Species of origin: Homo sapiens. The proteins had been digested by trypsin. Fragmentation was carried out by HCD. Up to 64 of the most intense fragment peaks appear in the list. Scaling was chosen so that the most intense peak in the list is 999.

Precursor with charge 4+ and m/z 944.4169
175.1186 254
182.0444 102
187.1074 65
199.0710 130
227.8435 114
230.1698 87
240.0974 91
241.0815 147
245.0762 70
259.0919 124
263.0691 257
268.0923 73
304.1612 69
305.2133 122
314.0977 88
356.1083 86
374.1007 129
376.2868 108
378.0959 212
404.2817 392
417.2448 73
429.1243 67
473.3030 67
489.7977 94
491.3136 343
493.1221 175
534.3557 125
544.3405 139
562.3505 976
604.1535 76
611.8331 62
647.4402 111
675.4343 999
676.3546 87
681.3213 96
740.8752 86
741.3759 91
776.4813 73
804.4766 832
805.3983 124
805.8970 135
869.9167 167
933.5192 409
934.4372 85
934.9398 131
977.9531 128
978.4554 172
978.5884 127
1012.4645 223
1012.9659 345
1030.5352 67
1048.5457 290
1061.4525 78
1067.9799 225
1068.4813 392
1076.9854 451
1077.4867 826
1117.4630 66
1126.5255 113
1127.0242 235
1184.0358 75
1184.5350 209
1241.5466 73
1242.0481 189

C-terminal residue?
The residue is arginine (R).

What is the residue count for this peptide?
The peptide has 26 residues.

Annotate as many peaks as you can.
175.12 is y(1) | 241.08 is internal EE-H2O | 245.08 is internal ED | 259.09 is internal EE | 263.07 is internal DM[Oxidation] | 304.16 is y(2) | 305.21 is intact tag | 376.29 is a(1) | 378.10 is internal DM[Oxidation]D | 404.28 is b(1) | 417.24 is y(3) | 473.30 is b(2)-H2O | 489.80 is y(5)^2 | 491.31 is b(2) | 493.12 is internal DM[Oxidation]DD | 534.36 is a(3) | 544.34 is b(3)-H2O | 562.35 is b(3) | 611.83 is y(7)^2 | 647.44 is a(4) | 675.43 is b(4) | 676.35 is y(8)^2 | 740.88 is y(9)^2 | 741.38 is y(9)^2+i | 776.48 is a(5) | 804.48 is b(5) | 805.40 is y(10)^2 | 805.90 is y(10)^2+i | 869.92 is y(11)^2 | 933.52 is b(6) | 934.44 is y(12)^2 | 934.94 is y(12)^2+i | 977.95 is y(13)^2 | 978.46 is y(13)^2+i | 978.59 is y(5) | 1012.46 is y(14)-H3PO4^2 | 1012.97 is y(14)-H3PO4^2+i | 1030.54 is b(7)-H2O | 1048.55 is b(7) | 1061.45 is y(14)^2 | 1076.99 is y(15)-H3PO4^2 | 1077.49 is y(15)-H3PO4^2+i | 1117.46 is y(15)-NH3^2 | 1126.53 is y(16)-H3PO4^2 | 1127.02 is y(16)-H3PO4^2+i | 1184.04 is y(17)-H3PO4^2 | 1241.55 is y(18)-H3PO4^2 | 1242.05 is y(18)-H3PO4^2+i

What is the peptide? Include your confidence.
* [TMTpro]-VSALEEDM[Oxidation]DDVES[Phospho]SEEEEEEDEK[TMTpro]LER, probability 85%
* [TMTpro]-VSALEEDM[Oxidation]DDVESS[Phospho]EEEEEEDEK[TMTpro]LER, probability 10%
Too few site-determining ions to place the modification firmly.

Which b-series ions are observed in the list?
b1, b2, b3, b4, b5, b6 and b7.

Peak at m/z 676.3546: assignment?
m/z 676.3546 is labelled y(8)^2, which refers to the last 8 residues (EEDEKLER), charge 2+.